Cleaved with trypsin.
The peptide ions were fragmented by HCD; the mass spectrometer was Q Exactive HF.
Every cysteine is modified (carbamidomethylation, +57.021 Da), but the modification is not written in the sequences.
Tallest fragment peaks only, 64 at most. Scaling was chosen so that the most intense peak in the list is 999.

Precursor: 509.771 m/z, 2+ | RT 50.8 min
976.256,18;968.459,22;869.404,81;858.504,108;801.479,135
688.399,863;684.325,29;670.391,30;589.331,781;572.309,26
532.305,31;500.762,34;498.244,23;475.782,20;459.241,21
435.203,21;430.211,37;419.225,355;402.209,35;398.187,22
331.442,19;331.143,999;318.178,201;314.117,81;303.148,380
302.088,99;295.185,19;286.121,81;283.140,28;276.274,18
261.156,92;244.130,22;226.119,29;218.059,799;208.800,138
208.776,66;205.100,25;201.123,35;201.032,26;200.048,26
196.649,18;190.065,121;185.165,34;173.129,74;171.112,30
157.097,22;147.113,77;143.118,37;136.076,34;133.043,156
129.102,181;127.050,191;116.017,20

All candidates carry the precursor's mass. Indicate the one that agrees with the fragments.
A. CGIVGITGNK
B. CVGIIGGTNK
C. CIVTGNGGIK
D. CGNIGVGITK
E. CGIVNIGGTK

A fits best. Ion types: b and y; matched: 12 for A, 6 for B, 2 for C, 4 for D and 8 for E.

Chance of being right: 99%
Annotation:
ion	m/z
y1-H2O	129.102
a1	133.043
internal-GI-CO	143.118
y1	147.113
internal-VG	157.097
internal-GI	171.112
a2	190.065
b2-H2O	200.048
b2	218.059
y2-NH3	244.130
y2	261.156
a3	303.148
y3	318.178
b3	331.143
y4	419.225
b4	430.211
prec-H2O²⁺	500.762
y5	532.305
y6-NH3	572.309
y6	589.331
y7-H2O	670.391
y7	688.399
y8	801.479
y9	858.504